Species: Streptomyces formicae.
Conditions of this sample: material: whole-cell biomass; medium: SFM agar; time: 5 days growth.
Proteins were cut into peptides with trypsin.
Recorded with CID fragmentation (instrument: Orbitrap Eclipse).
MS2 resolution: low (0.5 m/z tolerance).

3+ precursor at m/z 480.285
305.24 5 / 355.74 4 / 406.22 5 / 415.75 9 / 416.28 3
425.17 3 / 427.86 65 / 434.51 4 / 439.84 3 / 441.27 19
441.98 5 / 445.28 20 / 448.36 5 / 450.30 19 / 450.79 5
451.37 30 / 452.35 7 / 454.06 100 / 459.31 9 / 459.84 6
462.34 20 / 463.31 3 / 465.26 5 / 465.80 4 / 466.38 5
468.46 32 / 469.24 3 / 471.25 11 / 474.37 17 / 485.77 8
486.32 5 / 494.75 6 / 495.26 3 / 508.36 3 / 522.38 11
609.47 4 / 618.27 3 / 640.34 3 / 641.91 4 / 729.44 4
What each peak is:
y4++ 355.74
b1 406.22
b5++ 415.75
b6-H2O++ 450.30
y1 451.37
y1 iso1 452.35
b6++ 459.31
y6++ 468.46
prec-H2O+++ 474.37
b7-H2O++ 485.77
y2 522.38
y3 609.47
b4 729.44
Likeliest peptide: (tmtpro)-TPPETSAK(tmtpro) (very high)
Intensity explained: 33% | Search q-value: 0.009 | From protein: Glycosyl hydrolase (KY5_7052c, A0A291QJS6) | Location: 346-353 | Protein's organism: Streptomyces formicae | Order not shown by the fragments: P3-E4